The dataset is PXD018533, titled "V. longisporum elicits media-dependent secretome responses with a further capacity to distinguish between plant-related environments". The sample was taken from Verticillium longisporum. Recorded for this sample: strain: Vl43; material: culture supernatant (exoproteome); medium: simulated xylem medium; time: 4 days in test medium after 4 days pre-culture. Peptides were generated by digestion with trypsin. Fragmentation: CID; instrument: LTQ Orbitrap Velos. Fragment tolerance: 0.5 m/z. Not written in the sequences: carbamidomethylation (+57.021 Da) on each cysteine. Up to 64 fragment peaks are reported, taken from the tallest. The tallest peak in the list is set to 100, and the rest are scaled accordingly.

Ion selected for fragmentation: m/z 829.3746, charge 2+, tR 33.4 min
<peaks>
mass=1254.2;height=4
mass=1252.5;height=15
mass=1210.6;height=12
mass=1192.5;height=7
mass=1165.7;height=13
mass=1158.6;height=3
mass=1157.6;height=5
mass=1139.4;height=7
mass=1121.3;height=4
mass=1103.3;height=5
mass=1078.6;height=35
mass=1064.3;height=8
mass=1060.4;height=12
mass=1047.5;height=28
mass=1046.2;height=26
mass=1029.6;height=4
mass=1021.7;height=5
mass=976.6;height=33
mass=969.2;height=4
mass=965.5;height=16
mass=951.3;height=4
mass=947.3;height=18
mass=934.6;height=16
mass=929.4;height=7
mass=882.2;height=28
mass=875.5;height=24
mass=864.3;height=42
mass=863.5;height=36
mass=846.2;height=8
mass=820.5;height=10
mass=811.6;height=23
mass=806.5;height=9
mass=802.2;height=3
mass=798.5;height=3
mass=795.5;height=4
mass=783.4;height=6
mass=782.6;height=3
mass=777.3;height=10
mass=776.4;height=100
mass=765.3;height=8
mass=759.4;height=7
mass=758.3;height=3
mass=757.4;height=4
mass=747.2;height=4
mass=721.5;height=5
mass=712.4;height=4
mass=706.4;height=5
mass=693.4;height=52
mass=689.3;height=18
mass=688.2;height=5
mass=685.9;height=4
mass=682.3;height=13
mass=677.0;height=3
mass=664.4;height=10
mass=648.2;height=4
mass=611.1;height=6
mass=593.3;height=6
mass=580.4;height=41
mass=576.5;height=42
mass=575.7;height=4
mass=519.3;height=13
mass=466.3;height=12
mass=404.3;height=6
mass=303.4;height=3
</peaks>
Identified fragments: 404.3 y4; 519.3 y5; 576.5 y6; 593.3 b5-H2O; 611.1 b5; 664.4 b6-H2O; 682.3 b6; 685.9 y13^2; 689.3 y7; 721.5 y14^2; 759.4 y8-NH3; 765.3 b7-H2O; 776.4 y8; 777.3 y8 M+1; 783.4 b7; 820.5 p-H2O^2; 864.3 b8-H2O; 875.5 y9; 882.2 b8; 951.3 b9-H2O; 969.2 b9; 976.6 y10; 1029.6 y11-H2O; 1047.5 y11; 1139.4 b11; 1192.5 y12-H2O; 1210.6 y12
Sequence: TDACYATVSIGDAADK
Confidence: very high
Modifications: only the fixed ones
Chemical formula: C68H108N18O28S
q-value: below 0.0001
Precursor neutral mass: 1656.735 Da
Order taken from the database: T1-D2, A13-K16